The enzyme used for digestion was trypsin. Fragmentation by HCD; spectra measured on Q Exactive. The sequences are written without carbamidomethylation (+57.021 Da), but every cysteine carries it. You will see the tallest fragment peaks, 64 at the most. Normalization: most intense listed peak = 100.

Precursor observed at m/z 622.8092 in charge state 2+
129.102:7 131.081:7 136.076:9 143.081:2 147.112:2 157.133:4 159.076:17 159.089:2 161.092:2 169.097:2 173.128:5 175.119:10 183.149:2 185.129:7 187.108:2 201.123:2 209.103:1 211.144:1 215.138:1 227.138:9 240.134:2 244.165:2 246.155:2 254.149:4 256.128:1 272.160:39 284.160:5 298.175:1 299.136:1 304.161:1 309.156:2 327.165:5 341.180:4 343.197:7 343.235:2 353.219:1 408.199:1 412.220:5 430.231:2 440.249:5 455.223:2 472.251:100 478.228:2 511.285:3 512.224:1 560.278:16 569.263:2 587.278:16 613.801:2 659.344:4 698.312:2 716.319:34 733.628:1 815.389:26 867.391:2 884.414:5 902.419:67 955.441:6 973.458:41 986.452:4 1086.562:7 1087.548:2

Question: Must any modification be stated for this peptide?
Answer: Negative.

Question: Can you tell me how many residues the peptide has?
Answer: Peptide length = 12 residues.

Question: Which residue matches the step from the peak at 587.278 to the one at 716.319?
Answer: The gap amounts to 129.041; the matching residue is glutamate (E) at residue mass 129.043.

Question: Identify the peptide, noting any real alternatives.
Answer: SALASVEDPAER [99%]

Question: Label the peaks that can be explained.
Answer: y4 472.251; y8 902.419; y9 973.458; b3 272.160; y6 716.319; y7 815.389; b2 159.076; y5 587.278; y1 175.119; a2 131.081; b4 343.197; AL internal 185.129; y9-H2O 955.441; b5-H2O 412.220; y8-H2O 884.414; b3-H2O 254.149; AL-CO internal 157.133; b6-H2O 511.285; y4-NH3 455.223; y9-H2O++ 478.228; b5 430.231; y6-H2O 698.312; a3 244.165; PA internal 169.097; p-H2O++ 613.801; SV internal 187.108; y5-H2O 569.263; y7++ 408.199; y2 304.161

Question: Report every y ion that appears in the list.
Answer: y1, y2, y4, y5, y6, y7, y8 and y9.